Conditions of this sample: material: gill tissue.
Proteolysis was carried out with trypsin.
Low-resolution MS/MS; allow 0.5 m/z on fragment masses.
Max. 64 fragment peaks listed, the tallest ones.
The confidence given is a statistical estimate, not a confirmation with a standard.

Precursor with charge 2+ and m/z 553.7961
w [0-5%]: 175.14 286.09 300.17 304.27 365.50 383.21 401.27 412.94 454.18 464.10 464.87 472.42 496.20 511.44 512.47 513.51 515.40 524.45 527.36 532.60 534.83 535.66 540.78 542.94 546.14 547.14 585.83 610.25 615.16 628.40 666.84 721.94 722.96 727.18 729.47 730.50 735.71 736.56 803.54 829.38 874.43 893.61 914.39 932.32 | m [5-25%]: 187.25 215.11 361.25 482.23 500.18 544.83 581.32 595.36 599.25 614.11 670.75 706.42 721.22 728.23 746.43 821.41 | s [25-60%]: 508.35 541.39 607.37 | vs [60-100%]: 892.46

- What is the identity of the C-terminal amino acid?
  R (arginine).

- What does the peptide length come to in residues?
  It has 10 residues.

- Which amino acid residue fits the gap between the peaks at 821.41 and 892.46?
  The gap equals 71.05 and corresponds to alanine (A), which has a residue mass of 71.04.

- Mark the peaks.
  361.25  y3 +GER
508.35  y4 +F
607.37  y5 +V
706.42  y6 +V
821.41  y7 +D
892.46  y8 +A
215.11  b2 +TI
401.27  b4 +AD
500.18  b5 +V
599.25  b6 +V
746.43  b7 +F
482.23  b5-H2O
581.32  b6-H2O
187.25  a2
544.83  p-H2O 2+
893.61  y8 13C

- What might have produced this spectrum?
  TIADVVFGER [firm, 99%]